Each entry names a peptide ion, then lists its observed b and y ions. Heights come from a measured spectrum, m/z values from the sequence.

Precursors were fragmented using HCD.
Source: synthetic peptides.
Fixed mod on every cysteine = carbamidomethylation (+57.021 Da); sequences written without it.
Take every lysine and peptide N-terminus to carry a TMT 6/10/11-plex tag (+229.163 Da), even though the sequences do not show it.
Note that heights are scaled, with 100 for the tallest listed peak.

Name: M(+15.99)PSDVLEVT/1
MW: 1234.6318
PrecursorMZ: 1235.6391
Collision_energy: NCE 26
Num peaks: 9
377.206 36 b1
474.258 1 b2
561.290 3 b3
676.317 38 b4
775.386 32 b5
859.441 25 y8
888.470 33 b6
1017.512 67 b7
1116.581 100 b8

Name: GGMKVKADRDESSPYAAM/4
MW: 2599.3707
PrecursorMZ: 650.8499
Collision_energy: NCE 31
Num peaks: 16
150.058 45 y1
221.095 31 y2
292.133 3 y3
492.305 4 b8+++
544.339 1 b9+++
582.682 10 b10+++
625.696 3 b11+++
654.706 3 b12+++
683.717 20 b13+++
716.068 9 b14+++
737.955 4 b8++
770.422 83 b15+++
794.101 100 b16+++
817.780 34 b17+++
1025.072 2 b13++
1155.130 1 b15++

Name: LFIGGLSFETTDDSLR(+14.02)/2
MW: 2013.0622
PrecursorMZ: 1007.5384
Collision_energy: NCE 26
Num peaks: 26
189.135 37 y1
302.219 3 y2
343.254 80 b1
389.251 100 y3
490.323 61 b2
504.278 58 y4
603.407 73 b3
660.428 18 b4
717.450 12 b5
720.352 4 y6
821.400 18 y7
830.534 26 b6
917.566 14 b7
950.443 8 y8
1064.634 6 b8
1097.511 9 y9
1184.543 17 y10
1193.677 13 b9
1294.724 4 b10
1297.627 4 y11
1354.649 8 y12
1411.670 34 y13
1510.799 17 b12
1524.754 16 y14
1625.826 19 b13
1671.822 18 y15

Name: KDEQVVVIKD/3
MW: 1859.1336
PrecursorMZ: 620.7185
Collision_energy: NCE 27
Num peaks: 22
134.045 1 y1
294.218 4 b1++
351.731 74 b2++
352.231 24 y4++
401.765 1 y5++
416.252 33 b3++
480.282 46 b4++
491.303 28 y2
529.816 86 b5++
579.350 100 b6++
579.850 55 y8++
604.387 44 y3
628.884 72 b7++
685.426 17 b8++
702.455 3 b2
703.455 41 y4
802.524 28 y5
901.592 6 y6
959.556 2 b4
1157.693 3 b6
1158.693 12 y8
1256.761 2 b7

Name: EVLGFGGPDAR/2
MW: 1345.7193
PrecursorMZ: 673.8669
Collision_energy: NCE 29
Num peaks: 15
175.119 9 y1
246.156 100 y2
359.213 17 b1
458.281 15 b2
515.257 2 y5
571.365 14 b3
572.279 4 y6
628.387 9 b4
719.347 3 y7
775.455 10 b5
776.369 9 y8
832.477 7 b6
988.521 7 y10
1101.578 31 b9
1172.615 1 b10

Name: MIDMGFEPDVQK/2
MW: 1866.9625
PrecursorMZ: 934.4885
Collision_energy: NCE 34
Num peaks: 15
361.211 62 b1
376.276 50 y1
474.295 31 b2
504.334 25 y2
589.322 100 b3
603.403 62 y3
720.362 19 b4
777.384 19 b5
815.482 62 y5
924.452 12 b6
944.525 12 y6
1053.495 25 b7
1148.615 12 y8
1265.574 12 b9
1279.655 12 y9